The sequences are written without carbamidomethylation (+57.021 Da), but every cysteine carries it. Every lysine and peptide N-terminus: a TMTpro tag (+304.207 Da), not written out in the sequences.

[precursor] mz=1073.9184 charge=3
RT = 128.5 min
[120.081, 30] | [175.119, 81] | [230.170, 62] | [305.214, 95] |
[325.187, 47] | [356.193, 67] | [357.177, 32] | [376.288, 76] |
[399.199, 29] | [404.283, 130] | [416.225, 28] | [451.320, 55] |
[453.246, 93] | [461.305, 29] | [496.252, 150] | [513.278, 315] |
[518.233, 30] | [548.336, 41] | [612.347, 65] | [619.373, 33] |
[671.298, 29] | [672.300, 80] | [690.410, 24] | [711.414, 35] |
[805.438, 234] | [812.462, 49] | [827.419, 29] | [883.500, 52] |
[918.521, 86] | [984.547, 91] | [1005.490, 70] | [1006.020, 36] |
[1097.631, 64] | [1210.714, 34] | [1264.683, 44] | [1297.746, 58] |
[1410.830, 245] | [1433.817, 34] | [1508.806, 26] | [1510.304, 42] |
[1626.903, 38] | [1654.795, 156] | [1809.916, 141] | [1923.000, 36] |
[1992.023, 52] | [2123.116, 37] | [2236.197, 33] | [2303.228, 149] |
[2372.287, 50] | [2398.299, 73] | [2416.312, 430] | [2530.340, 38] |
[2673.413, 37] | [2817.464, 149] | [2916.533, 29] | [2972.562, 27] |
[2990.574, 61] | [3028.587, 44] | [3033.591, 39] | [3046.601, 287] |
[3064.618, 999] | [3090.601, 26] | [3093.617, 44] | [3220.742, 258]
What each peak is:
175.119	y1
305.214	intact tag
325.187	internal-PIN
376.288	a1
399.199	y4-NH3
404.283	b1
416.225	y4
461.305	b2
496.252	y5-NH3
513.278	y5
548.336	b3
612.347	y6
619.373	b4
690.410	b5
711.414	y7
805.438	y16-NH3++
812.462	y8
827.419	b6
883.500	y9
984.547	y10
1097.631	y11
1210.714	y12
1264.683	b10
1297.746	y13
1410.830	y14
1626.903	y16
1809.916	b15
1923.000	b16
1992.023	b17-H2O
2123.116	b18
2236.197	b19
2530.340	y24
3028.587	b28-NH3
Proposed peptides:
1. VGSAADIPINISETDLSLLTATVVPPSGR and a sodium ion in place of a proton (+21.982 Da), position not fixed by the fragments, probability 90%
Protein match: Filamin-A (Flna, Q8BTM8)
Species: Mus musculus

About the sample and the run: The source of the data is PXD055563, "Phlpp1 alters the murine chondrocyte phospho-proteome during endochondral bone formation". Sample from Mus musculus. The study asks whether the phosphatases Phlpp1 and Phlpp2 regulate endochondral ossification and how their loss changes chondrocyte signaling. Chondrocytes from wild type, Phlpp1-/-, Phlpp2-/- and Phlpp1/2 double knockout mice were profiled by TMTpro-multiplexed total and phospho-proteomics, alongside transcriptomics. Conditions of this sample: material: chondrocytes; extract: total protein (unenriched); fraction: 08. The peptides come from proteins digested with trypsin. Acquisition was done on Orbitrap Fusion Lumos.